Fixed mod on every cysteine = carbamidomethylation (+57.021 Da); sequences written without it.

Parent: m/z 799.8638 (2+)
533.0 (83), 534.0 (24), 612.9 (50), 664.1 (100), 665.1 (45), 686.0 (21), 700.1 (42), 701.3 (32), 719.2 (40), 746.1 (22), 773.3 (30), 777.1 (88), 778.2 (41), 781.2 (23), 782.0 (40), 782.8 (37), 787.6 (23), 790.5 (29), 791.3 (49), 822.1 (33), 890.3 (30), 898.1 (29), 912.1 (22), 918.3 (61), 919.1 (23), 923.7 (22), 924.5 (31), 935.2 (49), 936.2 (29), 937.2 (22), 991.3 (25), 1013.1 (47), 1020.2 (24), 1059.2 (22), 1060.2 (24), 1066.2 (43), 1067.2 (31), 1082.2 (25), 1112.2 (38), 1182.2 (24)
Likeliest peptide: AVDMYEILMDENR
Certainty: 90%
Other possibilities: none
Modified residues: none | Chemical formula: C67H107N17O24S2 | Monoisotopic mass: 1597.7116 Da | Explained intensity: 42% | Precursor neutral mass: 1597.713 Da | Stretches of unproven order: A1-E6, D10-R13
Peak labels:
533.0 83 y4
534.0 24 y4+i
612.9 50 ?
664.1 100 y5
665.1 45 y5+i
686.0 21 ?
700.1 42 ?
701.3 32 ?
719.2 40 ?
746.1 22 ?
773.3 30 ?
777.1 88 y6
778.2 41 y6+i
781.2 23 ?
782.0 40 ?
782.8 37 ?
787.6 23 ?
790.5 29 precursor-H2O²⁺
791.3 49 ?
822.1 33 b7
890.3 30 y7
898.1 29 ?
912.1 22 ?
918.3 61 ?
919.1 23 ?
923.7 22 ?
924.5 31 ?
935.2 49 b8
936.2 29 b8+i
937.2 22 ?
991.3 25 ?
1013.1 47 ?
1020.2 24 ?
1059.2 22 ?
1060.2 24 ?
1066.2 43 b9
1067.2 31 b9+i
1082.2 25 ?
1112.2 38 ?
1182.2 24 ?

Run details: The proteins were cleaved with trypsin. Fragmentation was carried out by CID. The fragment scans are low resolution (about ±0.5 m/z).